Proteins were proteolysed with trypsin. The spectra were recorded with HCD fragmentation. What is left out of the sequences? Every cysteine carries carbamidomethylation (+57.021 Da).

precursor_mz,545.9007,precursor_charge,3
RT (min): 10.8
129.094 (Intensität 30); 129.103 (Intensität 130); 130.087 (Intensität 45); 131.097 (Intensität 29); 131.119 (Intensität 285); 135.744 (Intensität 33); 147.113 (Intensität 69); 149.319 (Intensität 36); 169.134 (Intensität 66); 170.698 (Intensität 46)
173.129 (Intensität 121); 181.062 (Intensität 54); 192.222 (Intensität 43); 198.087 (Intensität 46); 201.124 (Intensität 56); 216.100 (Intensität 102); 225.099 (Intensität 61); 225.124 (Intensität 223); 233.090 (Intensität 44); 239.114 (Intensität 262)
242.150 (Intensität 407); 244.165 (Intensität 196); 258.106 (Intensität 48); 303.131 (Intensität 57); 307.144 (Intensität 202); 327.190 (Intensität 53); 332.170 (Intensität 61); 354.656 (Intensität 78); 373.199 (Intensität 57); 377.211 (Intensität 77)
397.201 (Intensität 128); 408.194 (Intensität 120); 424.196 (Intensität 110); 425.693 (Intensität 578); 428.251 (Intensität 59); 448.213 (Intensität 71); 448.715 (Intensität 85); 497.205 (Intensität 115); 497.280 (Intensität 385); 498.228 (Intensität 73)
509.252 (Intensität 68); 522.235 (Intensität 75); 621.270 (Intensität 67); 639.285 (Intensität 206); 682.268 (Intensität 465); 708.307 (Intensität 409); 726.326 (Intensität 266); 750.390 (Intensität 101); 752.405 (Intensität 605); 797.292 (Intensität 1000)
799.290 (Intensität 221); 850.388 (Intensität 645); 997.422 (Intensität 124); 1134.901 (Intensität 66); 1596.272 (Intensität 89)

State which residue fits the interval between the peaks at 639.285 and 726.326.
The separation is 87.041, consistent with serine (S) at residue mass 87.032.

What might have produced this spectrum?
THGQSQSIN(deam)CNTCK
How sure: 0.99

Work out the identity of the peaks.
129.103 [y1-H2O] | 130.087 [y1-NH3] | 147.113 [y1] | 239.114 [b2] | 303.131 [SQS internal] | 307.144 [y2] | 354.656 [b7-H2O++] | 408.194 [y3] | 424.196 [b4] | 522.235 [y4] | 621.270 [b6-H2O] | 639.285 [b6] | 682.268 [y5] | 708.307 [b7-H2O] | 726.326 [b7] | 797.292 [y6] | 997.422 [y8]

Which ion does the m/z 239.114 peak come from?
mz=239.114; ion=b2; description=the first 2 residues (TH), charge 1+